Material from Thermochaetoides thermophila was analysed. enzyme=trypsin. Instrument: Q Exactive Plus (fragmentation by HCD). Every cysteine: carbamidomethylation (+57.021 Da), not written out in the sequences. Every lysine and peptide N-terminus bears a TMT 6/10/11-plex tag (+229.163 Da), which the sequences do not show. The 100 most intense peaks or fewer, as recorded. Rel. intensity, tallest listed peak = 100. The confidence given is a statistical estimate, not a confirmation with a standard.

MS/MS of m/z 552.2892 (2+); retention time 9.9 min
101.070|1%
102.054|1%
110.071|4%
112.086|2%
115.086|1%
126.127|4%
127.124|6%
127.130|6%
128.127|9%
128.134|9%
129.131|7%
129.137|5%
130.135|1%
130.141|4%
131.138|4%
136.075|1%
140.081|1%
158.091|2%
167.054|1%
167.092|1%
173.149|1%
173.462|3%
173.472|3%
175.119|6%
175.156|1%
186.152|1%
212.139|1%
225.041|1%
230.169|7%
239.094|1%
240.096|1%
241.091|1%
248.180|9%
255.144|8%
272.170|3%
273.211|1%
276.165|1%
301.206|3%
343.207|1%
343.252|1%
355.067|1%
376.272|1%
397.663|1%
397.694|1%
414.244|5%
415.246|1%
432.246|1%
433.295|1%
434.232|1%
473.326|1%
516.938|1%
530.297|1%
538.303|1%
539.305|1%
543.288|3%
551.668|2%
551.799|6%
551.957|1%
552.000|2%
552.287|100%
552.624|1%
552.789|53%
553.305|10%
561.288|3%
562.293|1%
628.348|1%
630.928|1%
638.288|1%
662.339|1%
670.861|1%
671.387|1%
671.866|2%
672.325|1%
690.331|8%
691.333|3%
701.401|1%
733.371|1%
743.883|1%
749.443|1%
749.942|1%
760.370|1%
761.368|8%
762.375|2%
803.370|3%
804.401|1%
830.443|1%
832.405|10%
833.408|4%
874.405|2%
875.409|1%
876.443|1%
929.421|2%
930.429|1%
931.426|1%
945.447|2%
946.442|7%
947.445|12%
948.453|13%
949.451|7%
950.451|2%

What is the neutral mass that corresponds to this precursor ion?
1102.564 Da, i.e. (m/z − 1.00728) × 2.

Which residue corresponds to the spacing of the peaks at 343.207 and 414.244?
gap=71.037; residue=alanine (A); residue mass=71.037

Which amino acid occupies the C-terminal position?
Arginine (R).

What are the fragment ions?
552.287 -> prec^2, 552.789 -> prec^2 13C, 832.405 -> b6, 128.127 -> reporter ion, 128.134 -> reporter ion, 255.144 -> y2-NH3, 761.368 -> b5, 690.331 -> b4, 129.131 -> reporter ion, 230.169 -> intact tag, 127.124 -> reporter ion, 127.130 -> reporter ion, 175.119 -> y1, 129.137 -> reporter ion, 414.244 -> y4, 126.127 -> reporter ion, 130.141 -> reporter ion, 131.138 -> reporter ion, 833.408 -> b6 13C, 803.370 -> y7, 561.288 -> b3, 543.288 -> y5, 691.333 -> b4 13C, 272.170 -> y2, 301.206 -> b1, 762.375 -> b5 13C, 158.091 -> y1-NH3, 112.086 -> Imm-R-NH3, 662.339 -> a4, 733.371 -> a5, 273.211 -> a1, 432.246 -> b2, 415.246 -> y4 13C, 672.325 -> y6, 562.293 -> b3 13C, 102.054 -> Imm-E, 130.135 -> reporter ion, 343.207 -> y3

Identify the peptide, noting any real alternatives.
AMEEAAPR
ID confidence: 99%

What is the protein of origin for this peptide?
Uncharacterized protein (CTHT_0059890, G0SEW0, Chaetomium thermophilum), residues 1080 to 1087.

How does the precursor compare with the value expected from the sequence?
Theory gives m/z 552.2895; the error is then -0.5 ppm.

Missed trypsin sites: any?
None.

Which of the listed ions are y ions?
y1, y2, y3, y4, y5, y6 and y7.